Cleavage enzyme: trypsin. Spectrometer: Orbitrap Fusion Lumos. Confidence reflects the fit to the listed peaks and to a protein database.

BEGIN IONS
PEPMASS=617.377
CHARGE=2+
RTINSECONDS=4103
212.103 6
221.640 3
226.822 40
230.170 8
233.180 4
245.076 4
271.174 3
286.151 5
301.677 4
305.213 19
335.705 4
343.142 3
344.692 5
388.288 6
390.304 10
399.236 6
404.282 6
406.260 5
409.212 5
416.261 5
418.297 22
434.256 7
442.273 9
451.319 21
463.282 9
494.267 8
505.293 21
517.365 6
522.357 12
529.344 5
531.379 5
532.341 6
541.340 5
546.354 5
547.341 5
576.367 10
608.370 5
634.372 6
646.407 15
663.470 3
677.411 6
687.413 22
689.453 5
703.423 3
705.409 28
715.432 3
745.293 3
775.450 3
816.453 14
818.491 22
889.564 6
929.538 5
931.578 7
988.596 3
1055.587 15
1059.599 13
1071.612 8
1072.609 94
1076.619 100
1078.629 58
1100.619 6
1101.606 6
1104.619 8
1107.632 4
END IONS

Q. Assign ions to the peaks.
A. 416.261 y4, 529.344 y5, 687.413 y7, 816.453 y8, 418.297 b1, 547.341 b2, 634.372 b3, 705.409 b4, 818.491 b5, 931.578 b6, 988.596 b7, 286.151 y3-NH3, 399.236 y4-NH3, 390.304 a1, 677.411 a4, 608.370 parent-H2O 2+, 305.213 intact tag

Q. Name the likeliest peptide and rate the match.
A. (+304.21)-IESAILGAR
Reliability: very strong
Other possibilities: none found

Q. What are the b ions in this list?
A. b1, b2, b3, b4, b5, b6 and b7.

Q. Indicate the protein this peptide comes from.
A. Acriflavin resistance protein (acrD, Q6MP63), residues 427 to 435.

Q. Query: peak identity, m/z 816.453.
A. Ion: y8. m/z: 816.453. Corresponds to the last 8 residues (ESAILGAR), charge 1+.

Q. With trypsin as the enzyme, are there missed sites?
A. The peptide contains none.